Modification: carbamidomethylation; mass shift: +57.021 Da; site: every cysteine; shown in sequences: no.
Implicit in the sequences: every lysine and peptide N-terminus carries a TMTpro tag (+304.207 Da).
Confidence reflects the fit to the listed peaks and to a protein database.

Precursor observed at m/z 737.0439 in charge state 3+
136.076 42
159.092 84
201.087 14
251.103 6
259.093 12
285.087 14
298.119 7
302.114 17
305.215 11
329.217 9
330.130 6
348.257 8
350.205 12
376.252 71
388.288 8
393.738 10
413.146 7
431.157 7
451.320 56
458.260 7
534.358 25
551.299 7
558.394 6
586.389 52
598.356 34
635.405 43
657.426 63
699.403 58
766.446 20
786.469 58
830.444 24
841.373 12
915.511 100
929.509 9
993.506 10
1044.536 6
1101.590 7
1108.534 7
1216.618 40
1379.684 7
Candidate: APLAEEWDYMTM(ox)K 0.99
PTMs: oxidation on M12
Mass error: +0.3 ppm
Share of listed intensity explained: 92%
Bond coverage: 11 of 12
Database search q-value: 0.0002
Species: Mus musculus
Precursor neutral mass: 2208.110 Da
Order not fixed by the main ion series: P2-L3
Peaks accounted for: 451.320 is y1, 598.356 is y2, 699.403 is y3, 350.205 is y3 2+, 830.444 is y4, 993.506 is y5, 1108.534 is y6, 376.252 is b1, 586.389 is b3, 657.426 is b4, 786.469 is b5, 915.511 is b6, 1101.590 is b7, 1216.618 is b8, 1379.684 is b9, 534.358 is y2-CH4SO, 635.405 is y3-CH4SO, 766.446 is y4-CH4SO, 929.509 is y5-CH4SO, 1044.536 is y6-CH4SO, 348.257 is a1, 558.394 is a3, 201.087 is int. AE, 259.093 is int. EE, 302.114 is int. WD, 330.130 is int. AEE, 413.146 is int. EWD-H2O, 431.157 is int. EWD, 136.076 is Imm-Y, 159.092 is Imm-W, 305.215 is intact tag

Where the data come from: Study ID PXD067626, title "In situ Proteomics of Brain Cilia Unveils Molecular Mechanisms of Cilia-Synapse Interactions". Material from Mus musculus was analysed. Sample details: extract: streptavidin-enriched biotinylated proteins; fraction: fraction 6. Protease for the digest: trypsin. Fragmentation was done with HCD.